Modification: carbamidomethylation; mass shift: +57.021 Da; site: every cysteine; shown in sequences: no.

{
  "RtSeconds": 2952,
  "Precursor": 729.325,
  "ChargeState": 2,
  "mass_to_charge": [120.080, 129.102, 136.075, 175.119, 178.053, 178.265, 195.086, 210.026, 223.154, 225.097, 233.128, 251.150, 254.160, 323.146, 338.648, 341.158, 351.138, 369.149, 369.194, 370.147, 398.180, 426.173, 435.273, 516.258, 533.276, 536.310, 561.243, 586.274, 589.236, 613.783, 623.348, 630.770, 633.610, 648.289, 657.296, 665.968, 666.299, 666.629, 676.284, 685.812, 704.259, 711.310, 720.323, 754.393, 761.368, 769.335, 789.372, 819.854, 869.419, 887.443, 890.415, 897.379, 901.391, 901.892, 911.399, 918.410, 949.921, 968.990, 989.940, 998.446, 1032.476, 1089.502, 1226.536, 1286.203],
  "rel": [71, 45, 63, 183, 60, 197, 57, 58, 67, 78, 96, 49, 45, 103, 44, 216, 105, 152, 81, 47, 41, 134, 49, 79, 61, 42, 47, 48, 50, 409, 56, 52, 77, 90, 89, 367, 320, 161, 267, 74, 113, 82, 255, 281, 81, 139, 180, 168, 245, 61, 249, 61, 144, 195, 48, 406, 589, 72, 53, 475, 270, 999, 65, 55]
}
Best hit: SGSHGYDMSTFIR, secure
PTMs: none | Formula: C62H92N18O21S | Calculated mass: 1456.6405 Da | Matched intensity: 42% | Bond coverage: 11 of 12 | Protein match: Clathrin coat assembly protein AP180 (Snap91, Q61548) | Order taken from the database: F11-I12
Fragment annotation: [(1089.502, "y9"), (613.783, "y10++"), (754.393, "y6"), (1032.476, "y8"), (720.323, "precursor-H2O++"), (869.419, "y7"), (341.158, "a4"), (175.119, "y1"), (369.149, "b4"), (426.173, "b5"), (704.259, "b7"), (351.138, "b4-H2O"), (648.289, "y11-H2O++"), (657.296, "y11++"), (685.812, "y12++"), (120.080, "F immonium"), (136.075, "Y immonium"), (623.348, "y5"), (589.236, "b6"), (435.273, "y3"), (561.243, "a6"), (536.310, "y4"), (398.180, "a5")]

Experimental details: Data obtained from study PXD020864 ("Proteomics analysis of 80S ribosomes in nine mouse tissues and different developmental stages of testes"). Organism(s): Mus musculus. The study profiles the protein composition of 80S monosomes purified from nine adult mouse tissues to look for tissue-specific ribosome heterogeneity. It also profiles testes at 1, 2, 3 and 4 weeks after birth to follow ribosome composition during testis development. Sample details: material: brain; time: adult; extract: 80S ribosome (monosome) proteins. enzyme=trypsin. Fragmentation by HCD; spectra measured on Orbitrap Fusion Lumos.